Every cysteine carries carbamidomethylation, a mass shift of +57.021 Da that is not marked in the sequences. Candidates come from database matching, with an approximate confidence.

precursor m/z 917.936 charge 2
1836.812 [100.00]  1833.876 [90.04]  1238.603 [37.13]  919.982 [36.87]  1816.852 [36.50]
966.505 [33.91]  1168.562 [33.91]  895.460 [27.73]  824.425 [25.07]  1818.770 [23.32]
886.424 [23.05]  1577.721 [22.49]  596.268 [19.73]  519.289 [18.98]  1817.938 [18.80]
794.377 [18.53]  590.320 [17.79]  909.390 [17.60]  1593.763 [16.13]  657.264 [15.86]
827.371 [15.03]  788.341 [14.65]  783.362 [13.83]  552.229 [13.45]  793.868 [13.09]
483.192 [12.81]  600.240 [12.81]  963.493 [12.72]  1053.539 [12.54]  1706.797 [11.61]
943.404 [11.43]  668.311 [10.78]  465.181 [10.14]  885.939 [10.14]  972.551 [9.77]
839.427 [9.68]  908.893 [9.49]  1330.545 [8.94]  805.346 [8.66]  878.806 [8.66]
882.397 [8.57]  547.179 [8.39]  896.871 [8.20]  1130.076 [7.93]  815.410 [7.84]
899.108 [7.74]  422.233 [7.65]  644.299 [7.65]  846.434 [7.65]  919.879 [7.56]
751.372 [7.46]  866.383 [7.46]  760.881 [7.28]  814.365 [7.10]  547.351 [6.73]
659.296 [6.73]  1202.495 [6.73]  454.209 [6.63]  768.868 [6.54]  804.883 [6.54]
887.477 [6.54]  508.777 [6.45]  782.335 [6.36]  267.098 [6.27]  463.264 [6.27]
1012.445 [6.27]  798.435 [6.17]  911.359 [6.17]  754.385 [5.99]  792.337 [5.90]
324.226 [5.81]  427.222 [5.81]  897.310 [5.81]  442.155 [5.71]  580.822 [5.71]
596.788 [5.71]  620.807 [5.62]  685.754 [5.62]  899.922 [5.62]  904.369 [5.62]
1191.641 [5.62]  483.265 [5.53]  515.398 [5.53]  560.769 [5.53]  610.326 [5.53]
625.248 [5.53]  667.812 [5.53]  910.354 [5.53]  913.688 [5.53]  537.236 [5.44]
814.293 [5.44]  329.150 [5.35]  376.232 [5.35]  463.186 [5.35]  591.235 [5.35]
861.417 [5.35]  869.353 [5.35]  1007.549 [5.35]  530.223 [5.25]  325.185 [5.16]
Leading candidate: FTSM[Oxidation]IADSAASFAGSLSR (confidence 0.99)
Mods: oxidation on M4
Molecular formula: C78H123N21O28S
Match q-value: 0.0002
Measured neutral mass: 1833.857 Da
Order not shown by the fragments: F1-T2, S3-M4, S11-F12, G14-R18
Ions assigned: 966.505 (y10), 1168.562 (y12), 895.460 (y9), 824.425 (y8), 596.268 (b5), 519.289 (y5), 794.377 (y16 2+ isotope), 590.320 (y6), 793.868 (y16 2+), 483.192 (b4), 1053.539 (y11), 465.181 (b4-H2O), 885.939 (parent-CH4SO 2+), 782.335 (b7)

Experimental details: Proteins were digested with trypsin. Instrument | timsTOF Pro.